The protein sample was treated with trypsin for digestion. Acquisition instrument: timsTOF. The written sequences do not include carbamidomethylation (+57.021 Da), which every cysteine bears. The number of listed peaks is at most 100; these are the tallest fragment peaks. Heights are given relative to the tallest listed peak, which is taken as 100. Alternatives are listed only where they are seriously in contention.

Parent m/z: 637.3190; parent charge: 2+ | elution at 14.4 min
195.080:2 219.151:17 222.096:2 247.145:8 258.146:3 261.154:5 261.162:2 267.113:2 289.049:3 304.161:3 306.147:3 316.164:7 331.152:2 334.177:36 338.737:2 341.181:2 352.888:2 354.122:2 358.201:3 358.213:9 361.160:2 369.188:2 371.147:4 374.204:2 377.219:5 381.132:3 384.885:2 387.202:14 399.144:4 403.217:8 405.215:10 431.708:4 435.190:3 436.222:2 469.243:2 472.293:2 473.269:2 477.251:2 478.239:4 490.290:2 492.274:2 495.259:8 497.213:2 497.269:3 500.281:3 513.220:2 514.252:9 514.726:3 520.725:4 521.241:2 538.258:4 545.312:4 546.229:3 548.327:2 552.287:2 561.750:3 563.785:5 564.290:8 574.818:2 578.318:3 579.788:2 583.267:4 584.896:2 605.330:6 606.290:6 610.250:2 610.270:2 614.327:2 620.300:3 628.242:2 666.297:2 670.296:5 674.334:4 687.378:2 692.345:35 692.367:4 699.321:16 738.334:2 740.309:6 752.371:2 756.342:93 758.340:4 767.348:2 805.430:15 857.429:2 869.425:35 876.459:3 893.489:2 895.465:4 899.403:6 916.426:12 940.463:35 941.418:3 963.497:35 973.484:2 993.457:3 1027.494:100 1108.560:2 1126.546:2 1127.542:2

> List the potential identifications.
1. FVSAIGGM[Oxidation]HPNK (confidence 0.99)

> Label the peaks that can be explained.
219.151 -> a2, 247.145 -> b2, 258.146 -> internal-VSA, 261.154 -> y2, 316.164 -> b3-H2O, 334.177 -> b3, 341.181 -> y3-NH3, 358.213 -> y3, 377.219 -> a4, 387.202 -> b4-H2O, 399.144 -> internal-GGM[Oxidation]H, 405.215 -> b4, 477.251 -> y4-H2O, 478.239 -> y4-NH3, 495.259 -> y4, 500.281 -> b5-H2O, 514.252 -> y10 2+, 563.785 -> y11 2+, 614.327 -> b7-H2O, 692.345 -> y7-CH4SO, 699.321 -> y6, 756.342 -> y7, 805.430 -> y8-CH4SO, 869.425 -> y8, 876.459 -> y9-CH4SO, 916.426 -> b9, 940.463 -> y9, 963.497 -> y10-CH4SO, 1027.494 -> y10, 1108.560 -> y11-H2O, 1126.546 -> y11, 1127.542 -> b11

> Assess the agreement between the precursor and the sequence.
The error is -4.0 ppm, given a calculated m/z of 637.3215.